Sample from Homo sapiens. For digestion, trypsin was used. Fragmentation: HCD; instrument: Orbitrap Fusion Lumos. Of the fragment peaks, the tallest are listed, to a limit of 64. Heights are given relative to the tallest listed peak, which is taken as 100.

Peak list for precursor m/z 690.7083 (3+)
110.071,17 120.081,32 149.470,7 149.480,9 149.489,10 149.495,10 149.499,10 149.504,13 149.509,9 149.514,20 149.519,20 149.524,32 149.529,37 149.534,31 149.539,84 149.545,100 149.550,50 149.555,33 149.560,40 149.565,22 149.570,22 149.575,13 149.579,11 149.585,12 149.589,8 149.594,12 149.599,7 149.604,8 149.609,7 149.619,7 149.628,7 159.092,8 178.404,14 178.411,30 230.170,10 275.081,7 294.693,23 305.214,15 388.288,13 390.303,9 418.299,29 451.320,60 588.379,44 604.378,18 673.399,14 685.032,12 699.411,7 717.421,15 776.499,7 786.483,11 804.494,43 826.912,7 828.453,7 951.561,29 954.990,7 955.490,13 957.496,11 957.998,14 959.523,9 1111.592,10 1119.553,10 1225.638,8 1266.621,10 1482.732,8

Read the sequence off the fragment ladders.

Precursor (3+) at m/z 690.7083: neutral mass 2069.103 Da.

y fragments, read from the C-terminus, starting with one water and one proton (19.018):
y1 451.320: +432.302 = K(+304.21)
y2 588.379: +137.059 = H
y3 717.421: +129.042 = E
y5 959.523: +242.102 = a gap that could be N + Q
y6 1119.553: +160.030 = C(+57.02)
y7 1266.621: +147.068 = F
From: last y ion; to: whole peptide (MH+); difference: 803.49 = residues left unassigned

b fragments, read from the N-terminus, starting with one proton (1.007):
b1 418.299: +417.292 = L/I with the terminal +304.21
b2 604.378: +186.079 = W
b4 804.494: +200.116 = a gap that could be L/I + S, or T + V
b5 951.561: +147.067 = F
b6 1111.592: +160.031 = C(+57.02)
b7 1225.638: +114.046 = N
b9 1482.732: +257.094 = a gap that could be C(+57.02) + P, or E + Q
From the end of the b ladder to the whole peptide (MH+, less water): 569.37 = a gap that could be H + K(+304.21)

From b 1225.638, y 717.421 and the neutral mass: 128.06 = Q

Combined: [TMTpro]-LW<gap 200.116>FC[Carbamidomethyl]NQEHK[TMTpro]. These steps give only the mass of each gap. I and L are not distinguished.

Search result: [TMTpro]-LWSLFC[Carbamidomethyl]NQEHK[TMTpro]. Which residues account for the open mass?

SL weighs 200.116, for the gap of 200.116.
Peptide mass: 2069.101 Da (calculated).

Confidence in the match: 99%
Peak labels: 451.320 (y1); 588.379 (y2); 294.693 (y2++); 717.421 (y3); 959.523 (y5); 1119.553 (y6); 1266.621 (y7); 826.912 (y10++); 418.299 (b1); 604.378 (b2); 804.494 (b4); 951.561 (b5); 1111.592 (b6); 1225.638 (b7); 1482.732 (b9); 699.411 (y3-H2O); 828.453 (y4-NH3); 673.399 (b3-H2O); 786.483 (b4-H2O); 390.303 (a1); 776.499 (a4); 685.032 (p-NH3+++); 110.071 (imm H); 120.081 (imm F); 159.092 (imm W); 305.214 (cleaved tag)